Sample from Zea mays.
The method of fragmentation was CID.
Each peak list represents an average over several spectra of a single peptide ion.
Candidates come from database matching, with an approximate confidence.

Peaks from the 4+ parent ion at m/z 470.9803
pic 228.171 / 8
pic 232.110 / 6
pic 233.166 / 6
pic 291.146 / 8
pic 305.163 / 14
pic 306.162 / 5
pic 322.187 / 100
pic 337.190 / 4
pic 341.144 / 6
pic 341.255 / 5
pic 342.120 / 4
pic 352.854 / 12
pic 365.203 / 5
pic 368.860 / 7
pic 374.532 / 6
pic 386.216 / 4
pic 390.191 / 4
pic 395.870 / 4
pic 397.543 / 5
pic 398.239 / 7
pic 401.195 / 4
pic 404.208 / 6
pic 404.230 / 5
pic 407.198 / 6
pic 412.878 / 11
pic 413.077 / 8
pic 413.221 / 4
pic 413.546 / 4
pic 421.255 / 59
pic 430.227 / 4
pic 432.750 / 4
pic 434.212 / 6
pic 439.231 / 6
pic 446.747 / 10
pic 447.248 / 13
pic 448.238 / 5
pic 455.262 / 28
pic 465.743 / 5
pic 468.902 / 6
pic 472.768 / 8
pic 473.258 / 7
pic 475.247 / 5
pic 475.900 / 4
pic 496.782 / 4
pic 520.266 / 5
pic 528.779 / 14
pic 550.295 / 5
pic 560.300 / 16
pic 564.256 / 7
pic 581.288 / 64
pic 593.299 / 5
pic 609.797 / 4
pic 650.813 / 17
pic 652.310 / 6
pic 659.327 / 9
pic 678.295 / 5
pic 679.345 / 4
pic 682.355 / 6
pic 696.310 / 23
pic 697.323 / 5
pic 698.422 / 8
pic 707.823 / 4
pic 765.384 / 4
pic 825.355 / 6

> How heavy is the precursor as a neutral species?
1879.892 Da, obtained as 4 × (m/z − 1.00728).

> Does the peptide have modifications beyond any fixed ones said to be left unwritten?
Yes, specifically oxidation on M9 and carbamidomethylation on C12.

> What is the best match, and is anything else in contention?
VKIKDNPNM[+15.9949]EDC[+57.0215]VFR
Est. probability: 99%

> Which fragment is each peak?
228.17 [b2], 291.15 [y4++], 305.16 [y2-NH3], 306.16 [y2-NH3 M+1], 322.19 [y2], 341.26 [b3], 352.85 [b9+++], 395.87 [b10+++], 398.24 [b7++], 404.23 [y3-NH3], 421.26 [y3], 434.21 [b11+++], 446.75 [b8-NH3++], 455.26 [b8++], 520.27 [b9-NH3++], 528.78 [b9++], 564.26 [y4-NH3], 581.29 [y4], 593.30 [b10++], 650.81 [b11++], 696.31 [y5], 697.32 [y5 M+1], 698.42 [b6], 825.36 [y6]

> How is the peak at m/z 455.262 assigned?
What appears at m/z 455.262 is b8++, namely the first 8 residues (VKIKDNPN), charge 2+.

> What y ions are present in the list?
y2, y3, y4, y5 and y6.